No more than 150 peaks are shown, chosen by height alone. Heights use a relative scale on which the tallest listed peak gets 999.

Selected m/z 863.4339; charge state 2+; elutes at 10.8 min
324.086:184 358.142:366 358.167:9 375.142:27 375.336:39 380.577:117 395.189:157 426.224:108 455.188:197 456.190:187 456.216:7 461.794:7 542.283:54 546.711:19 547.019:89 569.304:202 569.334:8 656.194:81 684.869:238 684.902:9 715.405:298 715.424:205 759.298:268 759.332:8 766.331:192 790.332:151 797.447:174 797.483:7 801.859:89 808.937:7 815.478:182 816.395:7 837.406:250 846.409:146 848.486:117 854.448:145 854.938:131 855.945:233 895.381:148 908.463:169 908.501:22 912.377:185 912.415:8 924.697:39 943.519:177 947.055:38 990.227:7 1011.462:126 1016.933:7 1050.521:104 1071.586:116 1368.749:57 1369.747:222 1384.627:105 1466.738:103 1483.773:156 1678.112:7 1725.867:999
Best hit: (cam)-ANDPSLQEVNLNNIK
P(correct): 40%
Precursor neutral mass: 1724.853 Da
Explained peaks: b3 at 358.14; b4 at 455.19; NLNN internal at 456.22; y12++ at 684.87; y6 at 715.41; b7-NH3 at 766.33; y7-NH3 at 797.45; prec-H2O++ at 854.45; prec-NH3++ at 854.94; b8-NH3 at 895.38; b8 at 912.42; y8 at 943.52; b9 at 1011.46; y9 at 1071.59; y12 at 1368.75; y13-NH3 at 1466.74; y13 at 1483.77; prec at 1725.87

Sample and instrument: The sample analysed here came from Mus musculus. Cleaved with trypsin.